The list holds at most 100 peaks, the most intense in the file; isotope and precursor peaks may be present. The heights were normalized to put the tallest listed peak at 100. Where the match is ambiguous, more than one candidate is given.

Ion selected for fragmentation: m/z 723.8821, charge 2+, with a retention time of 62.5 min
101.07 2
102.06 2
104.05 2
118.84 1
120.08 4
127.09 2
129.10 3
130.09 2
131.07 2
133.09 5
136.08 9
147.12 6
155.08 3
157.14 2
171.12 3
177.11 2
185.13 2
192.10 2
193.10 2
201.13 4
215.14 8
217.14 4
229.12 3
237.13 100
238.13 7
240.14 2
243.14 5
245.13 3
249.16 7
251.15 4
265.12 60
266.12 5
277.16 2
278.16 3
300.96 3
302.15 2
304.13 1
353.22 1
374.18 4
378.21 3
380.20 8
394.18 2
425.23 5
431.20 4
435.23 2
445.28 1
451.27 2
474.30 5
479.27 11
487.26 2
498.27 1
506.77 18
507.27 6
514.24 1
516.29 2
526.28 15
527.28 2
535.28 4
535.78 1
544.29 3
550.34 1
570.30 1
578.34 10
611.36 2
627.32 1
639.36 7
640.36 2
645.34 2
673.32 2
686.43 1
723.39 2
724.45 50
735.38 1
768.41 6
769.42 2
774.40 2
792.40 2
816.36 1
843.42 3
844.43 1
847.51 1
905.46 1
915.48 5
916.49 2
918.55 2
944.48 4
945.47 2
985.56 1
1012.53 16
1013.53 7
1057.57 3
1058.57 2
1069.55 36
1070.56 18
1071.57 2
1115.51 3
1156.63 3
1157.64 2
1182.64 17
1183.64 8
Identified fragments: {"147.12": "y1", "278.16": "y2", "425.23": "y3", "526.28": "y4", "639.36": "y5", "768.41": "y6", "915.48": "y7", "1012.53": "y8", "506.77": "y8^2", "1069.55": "y9", "535.28": "y9^2", "1182.64": "y10", "265.12": "b2", "378.21": "b3", "435.23": "b4", "129.10": "y1-H2O", "130.09": "y1-NH3", "237.13": "a2", "127.09": "int GP-CO", "155.08": "int GP", "171.12": "int IG", "215.14": "int IT", "217.14": "int PF-CO", "243.14": "int EI", "245.13": "int PF", "249.16": "int YI-CO", "277.16": "int YI", "302.15": "int GPF", "374.18": "int PFE", "431.20": "int GPFE", "487.26": "int PFEI", "102.06": "imm(E)", "104.05": "imm(M)", "120.08": "imm(F)", "136.08": "imm(Y)", "238.13": "a2 isotope", "266.12": "b2 isotope", "507.27": "y8^2 isotope", "527.28": "y4 isotope", "535.78": "y9^2 isotope", "640.36": "y5 isotope", "916.49": "y7 isotope", "1013.53": "y8 isotope", "1070.56": "y9 isotope", "1071.57": "y9 2nd isotope", "1183.64": "y10 isotope"}
Hits:
* TYIGPFEITFMK | 99%
Modifications: none
Chemical formula: C70H103N13O18S
Calculated mass: 1445.7265 Da
Error: +16.0 ppm
Bonds covered: 10 of 11
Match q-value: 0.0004
Source protein: MBL fold metallo-hydrolase (CKN69_08195, A0A2R7ZZD3)
Position in protein: 122-133
Precursor neutral mass: 1445.750 Da

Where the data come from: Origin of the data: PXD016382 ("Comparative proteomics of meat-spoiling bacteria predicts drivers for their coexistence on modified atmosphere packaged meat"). Sample details: material: bacterial cells; medium: meat simulation medium; time: exponential growth phase. The proteins were cleaved with trypsin. Precursors were fragmented using HCD; instrument: Q Exactive HF-X.